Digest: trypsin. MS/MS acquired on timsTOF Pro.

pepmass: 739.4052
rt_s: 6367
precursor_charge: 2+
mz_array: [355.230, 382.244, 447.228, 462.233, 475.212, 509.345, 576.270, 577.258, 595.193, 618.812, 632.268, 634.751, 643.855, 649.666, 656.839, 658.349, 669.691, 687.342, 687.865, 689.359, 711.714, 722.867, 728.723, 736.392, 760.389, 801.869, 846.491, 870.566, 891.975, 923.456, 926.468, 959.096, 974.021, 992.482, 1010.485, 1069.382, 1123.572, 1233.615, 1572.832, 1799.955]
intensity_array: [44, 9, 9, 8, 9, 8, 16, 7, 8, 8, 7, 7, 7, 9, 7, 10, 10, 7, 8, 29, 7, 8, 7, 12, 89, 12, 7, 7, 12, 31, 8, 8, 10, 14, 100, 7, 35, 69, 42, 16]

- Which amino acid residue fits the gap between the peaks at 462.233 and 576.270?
  The difference is 114.037, which corresponds to asparagine (N), residue mass 114.043.

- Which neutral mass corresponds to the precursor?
  Taking the proton mass 1.00728 off the m/z and then multiplying by 2 gives 1476.796 Da.

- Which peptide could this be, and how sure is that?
  ILQLSYALNSEAR
Estimated probability: 0.99
Next best: -

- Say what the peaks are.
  {"355.230": "b3", "462.233": "y4", "576.270": "y5", "689.359": "y6", "760.389": "y7", "923.456": "y8", "992.482": "y9-H2O", "1010.485": "y9", "1123.572": "y10", "1233.615": "y11-H2O"}

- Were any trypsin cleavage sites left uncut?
  Count: 0.